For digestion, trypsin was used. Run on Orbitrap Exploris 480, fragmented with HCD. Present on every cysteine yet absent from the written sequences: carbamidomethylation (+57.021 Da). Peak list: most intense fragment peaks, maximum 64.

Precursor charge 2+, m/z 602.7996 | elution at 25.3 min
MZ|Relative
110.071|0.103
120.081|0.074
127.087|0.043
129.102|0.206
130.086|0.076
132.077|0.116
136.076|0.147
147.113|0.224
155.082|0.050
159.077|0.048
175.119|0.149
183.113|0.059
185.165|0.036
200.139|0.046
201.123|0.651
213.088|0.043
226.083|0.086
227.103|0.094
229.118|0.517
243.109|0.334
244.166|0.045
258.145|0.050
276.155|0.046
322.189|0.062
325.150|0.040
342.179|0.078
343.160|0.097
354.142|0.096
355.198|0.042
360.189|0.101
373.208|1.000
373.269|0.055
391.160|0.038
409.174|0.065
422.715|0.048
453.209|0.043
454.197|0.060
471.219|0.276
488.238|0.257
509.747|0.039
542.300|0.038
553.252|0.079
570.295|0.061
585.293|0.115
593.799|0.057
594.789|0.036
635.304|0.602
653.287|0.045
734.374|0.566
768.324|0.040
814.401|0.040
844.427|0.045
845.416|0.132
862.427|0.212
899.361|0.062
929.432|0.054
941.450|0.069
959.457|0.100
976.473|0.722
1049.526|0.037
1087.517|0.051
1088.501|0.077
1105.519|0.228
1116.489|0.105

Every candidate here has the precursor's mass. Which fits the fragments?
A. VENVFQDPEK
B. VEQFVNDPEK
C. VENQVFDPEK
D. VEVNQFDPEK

C
b and y ions matched to peaks: 11 for A, 9 for B, 14 for C and 11 for D.

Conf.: high, 99%
Assignments:
* 373.208 = y3+
* 976.473 = y8+
* 201.123 = a2+
* 635.304 = y5+
* 734.374 = y6+
* 229.118 = b2+
* 243.109 = int. NQ
* 471.219 = b4+
* 488.238 = y4+
* 1105.519 = y9+
* 147.113 = y1+
* 862.427 = y7+
* 129.102 = y1-H2O+
* 845.416 = y7-NH3+
* 959.457 = y8-NH3+
* 343.160 = b3+
* 227.103 = int. PE
* 342.179 = int. NQV
* 1088.501 = y9-NH3+
* 130.086 = y1-NH3+
* 120.081 = immonium F
* 570.295 = b5+
* 454.197 = b4-NH3+
* 593.799 = precursor-H2O++
* 929.432 = b8+
* 1087.517 = y9-H2O+
* 258.145 = y2-H2O+
* 422.715 = y7-H2O++
* 276.155 = y2+
* 844.427 = y7-H2O+
* 453.209 = b4-H2O+
* 213.088 = int. DP
* 355.198 = y3-H2O+
* 325.150 = b3-H2O+